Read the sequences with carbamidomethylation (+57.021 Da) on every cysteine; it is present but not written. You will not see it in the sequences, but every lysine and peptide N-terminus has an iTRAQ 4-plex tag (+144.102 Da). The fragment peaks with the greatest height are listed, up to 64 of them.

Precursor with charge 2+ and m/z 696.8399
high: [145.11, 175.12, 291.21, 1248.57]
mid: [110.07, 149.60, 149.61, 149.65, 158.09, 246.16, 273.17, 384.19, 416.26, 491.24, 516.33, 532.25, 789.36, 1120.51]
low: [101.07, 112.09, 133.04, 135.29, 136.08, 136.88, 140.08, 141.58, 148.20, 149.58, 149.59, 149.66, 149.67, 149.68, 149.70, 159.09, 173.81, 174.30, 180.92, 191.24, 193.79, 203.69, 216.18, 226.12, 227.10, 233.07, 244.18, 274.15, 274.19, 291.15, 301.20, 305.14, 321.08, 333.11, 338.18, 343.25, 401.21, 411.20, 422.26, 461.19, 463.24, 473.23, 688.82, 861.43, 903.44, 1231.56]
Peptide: QSMLQEMPER, probability 99%
Modifications: only the fixed ones
Formula: C54[13C]3H97N16[15N]O19S2
Matched intensity: 39%
Taxon: Mus musculus
Neutral mass: 1391.665 Da
Order not shown by the fragments: S2-M3, Q5-E6, P8-E9
Annotated peaks:
175.12,y1
145.11,cleaved tag
1120.51,y9
532.25,y4
384.19,y3-NH3
273.17,b1
158.09,y1-NH3
491.24,b3
789.36,y6
861.43,b6
401.21,y3
463.24,a3
473.23,b3-H2O
112.09,imm. R-NH3
101.07,imm. Q

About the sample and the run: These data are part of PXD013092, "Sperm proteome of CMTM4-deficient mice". Organism: Mus musculus. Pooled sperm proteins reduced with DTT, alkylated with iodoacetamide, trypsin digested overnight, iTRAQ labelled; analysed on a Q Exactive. The sample: material: sperm; itraq mix: Cmtm4 knockout and wild type. The proteins had been digested by trypsin. Data were collected on Q Exactive.